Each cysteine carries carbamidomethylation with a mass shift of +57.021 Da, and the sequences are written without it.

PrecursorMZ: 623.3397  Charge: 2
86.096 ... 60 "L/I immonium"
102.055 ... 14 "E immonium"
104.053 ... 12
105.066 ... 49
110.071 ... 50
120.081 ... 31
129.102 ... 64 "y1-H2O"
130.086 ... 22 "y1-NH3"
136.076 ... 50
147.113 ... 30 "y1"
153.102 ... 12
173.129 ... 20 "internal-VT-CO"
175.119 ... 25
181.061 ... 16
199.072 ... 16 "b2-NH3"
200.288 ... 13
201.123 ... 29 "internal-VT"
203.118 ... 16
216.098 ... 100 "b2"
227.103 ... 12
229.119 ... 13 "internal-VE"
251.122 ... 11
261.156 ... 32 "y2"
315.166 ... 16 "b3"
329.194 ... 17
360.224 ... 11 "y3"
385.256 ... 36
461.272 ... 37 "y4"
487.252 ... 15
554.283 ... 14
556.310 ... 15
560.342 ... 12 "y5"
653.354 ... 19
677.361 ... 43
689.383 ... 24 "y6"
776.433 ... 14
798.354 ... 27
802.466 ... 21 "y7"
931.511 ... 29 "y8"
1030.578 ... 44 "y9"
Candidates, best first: {"SQVELEVTVNK": "99%"}
Modifications: none | Elemental formula: C53H92N14O20 | Precursor mass error: +2.9 ppm | Cleavages seen: 9 of 10 | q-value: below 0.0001 | Observed mass: 1244.665 Da | Order taken from the database: S1-Q2

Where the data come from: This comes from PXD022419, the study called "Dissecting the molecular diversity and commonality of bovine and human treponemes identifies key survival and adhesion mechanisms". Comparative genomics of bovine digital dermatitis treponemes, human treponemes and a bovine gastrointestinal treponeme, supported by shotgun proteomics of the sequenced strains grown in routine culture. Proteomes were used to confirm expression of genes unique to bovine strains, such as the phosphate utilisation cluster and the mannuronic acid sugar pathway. Sample conditions: organism: Treponema phagedenis; material: cell pellet. Protease: trypsin. Mass spectrometer: Q Exactive.